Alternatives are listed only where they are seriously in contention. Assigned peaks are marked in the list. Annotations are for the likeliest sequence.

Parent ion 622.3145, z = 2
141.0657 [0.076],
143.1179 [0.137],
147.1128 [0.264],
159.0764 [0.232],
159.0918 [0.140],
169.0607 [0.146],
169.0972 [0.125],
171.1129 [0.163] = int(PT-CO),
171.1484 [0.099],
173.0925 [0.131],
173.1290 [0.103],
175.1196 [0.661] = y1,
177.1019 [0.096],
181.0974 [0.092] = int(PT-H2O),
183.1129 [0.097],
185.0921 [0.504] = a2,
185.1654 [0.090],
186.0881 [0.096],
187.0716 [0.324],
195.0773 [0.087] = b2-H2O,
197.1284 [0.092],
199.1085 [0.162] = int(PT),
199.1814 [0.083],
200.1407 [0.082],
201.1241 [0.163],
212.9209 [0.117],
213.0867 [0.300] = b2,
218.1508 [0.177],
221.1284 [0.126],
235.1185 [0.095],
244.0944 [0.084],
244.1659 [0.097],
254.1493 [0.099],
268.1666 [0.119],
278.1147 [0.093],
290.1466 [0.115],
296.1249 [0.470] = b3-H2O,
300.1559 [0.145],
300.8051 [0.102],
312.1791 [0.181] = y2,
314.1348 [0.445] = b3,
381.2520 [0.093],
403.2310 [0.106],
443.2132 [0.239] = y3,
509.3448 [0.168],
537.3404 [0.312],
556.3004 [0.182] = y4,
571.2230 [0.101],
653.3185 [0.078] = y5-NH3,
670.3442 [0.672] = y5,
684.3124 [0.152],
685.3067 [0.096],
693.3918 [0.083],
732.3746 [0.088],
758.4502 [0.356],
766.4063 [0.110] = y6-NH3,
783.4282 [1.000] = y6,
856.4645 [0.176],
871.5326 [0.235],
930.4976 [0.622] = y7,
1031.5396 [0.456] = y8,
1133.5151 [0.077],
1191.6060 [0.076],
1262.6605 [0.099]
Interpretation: DPTFLNLMHR (confidence 0.99)
Mods: none
Elemental formula: C55H86N16O15S
Theoretical neutral mass: 1242.6179 Da
Error: -2.8 ppm
Matched intensity: 51%
Cleavages seen: 8 of 9
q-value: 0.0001
From protein: Cytochrome P450 2C11 (Cyp2c11, P08683)
Protein positions: 191-200
Measured neutral mass: 1242.614 Da
Order not shown by the fragments: D1-P2

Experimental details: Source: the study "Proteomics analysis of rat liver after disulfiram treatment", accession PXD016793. organism=Rattus norvegicus. The sample: strain: Sprague-Dawley; material: liver; treatment: disulfiram; dose: 100 mg/kg body weight; medium: standard diet; time: 12 weeks. Protease: trypsin. Instrument: Q Exactive; fragmentation: HCD.